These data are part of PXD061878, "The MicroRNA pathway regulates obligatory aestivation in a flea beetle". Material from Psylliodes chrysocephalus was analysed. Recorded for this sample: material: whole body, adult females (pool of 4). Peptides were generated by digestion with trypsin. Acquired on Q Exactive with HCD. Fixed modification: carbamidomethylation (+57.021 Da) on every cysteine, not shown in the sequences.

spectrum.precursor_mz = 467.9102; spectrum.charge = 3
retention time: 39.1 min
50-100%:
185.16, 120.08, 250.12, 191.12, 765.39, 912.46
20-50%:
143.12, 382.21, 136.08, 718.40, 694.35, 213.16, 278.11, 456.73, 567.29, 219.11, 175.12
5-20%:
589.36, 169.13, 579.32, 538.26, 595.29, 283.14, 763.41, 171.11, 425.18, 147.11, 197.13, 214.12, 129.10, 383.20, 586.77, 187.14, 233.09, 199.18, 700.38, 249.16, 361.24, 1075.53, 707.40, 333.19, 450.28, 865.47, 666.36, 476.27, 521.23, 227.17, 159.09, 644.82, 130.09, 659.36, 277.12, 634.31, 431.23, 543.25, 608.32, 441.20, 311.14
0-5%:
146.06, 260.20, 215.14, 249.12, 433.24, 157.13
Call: LVNYFADEFKR (very high)
Calculated monoisotopic mass: 1400.7089 Da
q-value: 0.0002
Neutral mass: 1400.709 Da
Identified fragments: [(120.08, "imm F"), (136.08, "imm Y"), (175.12, "y1"), (185.16, "a2"), (213.16, "b2"), (214.12, "int. VN"), (249.12, "int. EF-CO"), (250.12, "int. NY-CO"), (277.12, "int. EF"), (278.11, "int. NY"), (283.14, "int. YF-CO"), (311.14, "int. YF"), (425.18, "int. NYF"), (450.28, "y3"), (456.73, "y7++"), (538.26, "y8++"), (579.32, "y4"), (586.77, "y9-NH3++"), (595.29, "y9++"), (644.82, "y10++"), (694.35, "y5"), (765.39, "y6"), (912.46, "y7"), (1075.53, "y8")]
Probable second peptide in the scan: AFELDTLK (2+, m/z 468.76): y1 147.11, b2 219.11, y2 260.20, y3 361.24, y4 476.27, y5 589.36, y6 718.40, y7 865.47